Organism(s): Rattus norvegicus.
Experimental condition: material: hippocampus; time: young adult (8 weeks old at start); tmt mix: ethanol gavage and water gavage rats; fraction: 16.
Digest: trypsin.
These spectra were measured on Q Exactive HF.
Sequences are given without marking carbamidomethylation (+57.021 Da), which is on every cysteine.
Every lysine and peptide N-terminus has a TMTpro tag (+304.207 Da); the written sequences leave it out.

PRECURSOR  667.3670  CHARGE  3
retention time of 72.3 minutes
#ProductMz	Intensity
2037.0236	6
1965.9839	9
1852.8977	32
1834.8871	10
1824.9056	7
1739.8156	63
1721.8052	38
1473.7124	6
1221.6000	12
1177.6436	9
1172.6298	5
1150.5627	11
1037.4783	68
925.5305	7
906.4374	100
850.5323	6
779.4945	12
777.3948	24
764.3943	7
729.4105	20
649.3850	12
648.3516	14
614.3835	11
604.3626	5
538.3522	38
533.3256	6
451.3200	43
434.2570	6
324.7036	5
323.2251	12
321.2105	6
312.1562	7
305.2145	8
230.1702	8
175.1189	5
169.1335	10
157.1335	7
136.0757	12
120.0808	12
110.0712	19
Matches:
* EVDEQ(deam)MLAIQSK	very strong
Mods: deamidation on Q5
Theoretical neutral mass: 1999.0793 Da
Error: -0.1 ppm
Bonds covered: 10 of 11
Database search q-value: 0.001
Observed mass: 1999.079 Da
Order not shown by the fragments: I9-Q10
Fragment assignments: y1+ at 451.3200, y2+ at 538.3522, y4+ at 779.4945, y5+ at 850.5323, b1+ at 434.2570, b2+ at 533.3256, b3+ at 648.3516, b4+ at 777.3948, b5+ at 906.4374, b6+ at 1037.4783, b7+ at 1150.5627, b8+ at 1221.6000, y3-NH3+ at 649.3850, y3-H2O++ at 324.7036, cleaved tag at 305.2145